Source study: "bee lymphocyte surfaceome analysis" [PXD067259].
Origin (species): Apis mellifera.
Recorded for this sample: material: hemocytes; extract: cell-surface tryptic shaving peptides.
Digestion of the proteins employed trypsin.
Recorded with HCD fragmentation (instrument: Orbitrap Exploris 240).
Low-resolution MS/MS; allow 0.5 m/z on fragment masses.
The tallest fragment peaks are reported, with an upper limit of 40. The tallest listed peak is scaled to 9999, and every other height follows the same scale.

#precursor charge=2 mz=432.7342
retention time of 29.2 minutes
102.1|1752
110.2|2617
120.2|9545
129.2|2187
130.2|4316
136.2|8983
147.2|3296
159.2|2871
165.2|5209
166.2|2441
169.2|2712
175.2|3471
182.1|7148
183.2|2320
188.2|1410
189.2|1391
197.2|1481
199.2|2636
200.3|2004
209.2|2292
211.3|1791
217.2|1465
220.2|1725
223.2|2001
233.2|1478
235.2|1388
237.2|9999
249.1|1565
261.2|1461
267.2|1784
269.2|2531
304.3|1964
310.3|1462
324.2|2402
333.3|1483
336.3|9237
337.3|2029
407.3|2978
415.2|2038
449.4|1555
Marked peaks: 182.1 y1, 269.2 y2, 237.2 b2, 336.3 b3, 449.4 b4, 209.2 a2, 110.2 imm(H), 120.2 imm(F), 136.2 imm(Y)
Best hit: VHVIFSY
Confidence: high, 98%
Mods: none | Elemental formula: C43H61N9O10 | Precursor mass error: -0.3 ppm | Share of listed intensity explained: 44% | Cleavages seen: 5 of 6 | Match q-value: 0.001 | Protein: Calreticulin (409165, A0A7M7GLV6) | Position in protein: 143-149 | Organism: Apis mellifera | Observed mass: 863.454 Da | Stretches of unproven order: V1-H2